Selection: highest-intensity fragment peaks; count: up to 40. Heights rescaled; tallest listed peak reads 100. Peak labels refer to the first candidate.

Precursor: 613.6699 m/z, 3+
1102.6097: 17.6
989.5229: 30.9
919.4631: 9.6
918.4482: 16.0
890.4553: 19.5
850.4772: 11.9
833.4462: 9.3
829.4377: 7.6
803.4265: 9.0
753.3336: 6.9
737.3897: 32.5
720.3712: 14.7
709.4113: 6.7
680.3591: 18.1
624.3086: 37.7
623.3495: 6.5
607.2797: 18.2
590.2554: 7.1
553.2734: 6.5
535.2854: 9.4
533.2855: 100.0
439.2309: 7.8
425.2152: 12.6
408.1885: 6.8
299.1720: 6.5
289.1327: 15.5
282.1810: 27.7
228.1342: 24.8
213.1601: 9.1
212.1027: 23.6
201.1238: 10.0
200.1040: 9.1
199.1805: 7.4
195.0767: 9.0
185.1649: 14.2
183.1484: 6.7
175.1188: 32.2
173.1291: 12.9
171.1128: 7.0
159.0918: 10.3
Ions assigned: int GI = 171.11, y1 = 175.12, int LV-CO = 185.16, b2-NH3 = 195.08, int QA = 200.10, b2 = 212.10, int LV = 213.16, int VQ = 228.13, y2-NH3 = 289.13, int VQA = 299.17, b4-NH3 = 408.19, b4 = 425.22, int PNVQ = 439.23, y5 = 533.29, b5 = 553.27, b6-NH3 = 607.28, int PNVQAI = 623.35, b6 = 624.31, y6 = 680.36, b7-NH3 = 720.37, b7 = 737.39, b8-NH3 = 833.45, b8 = 850.48, y8 = 890.46, y9 = 989.52, y10 = 1102.61
Interpretation: NPNVQAILVN[Ammonia-loss]IFGGIMR (leaning)

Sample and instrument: The specimen is from Cupriavidus metallidurans CH34. Sample conditions: medium: Tris-buffered mineral salt medium with sodium gluconate. Cleaved with trypsin. Instrument: Orbitrap Exploris 480 (fragmentation by HCD).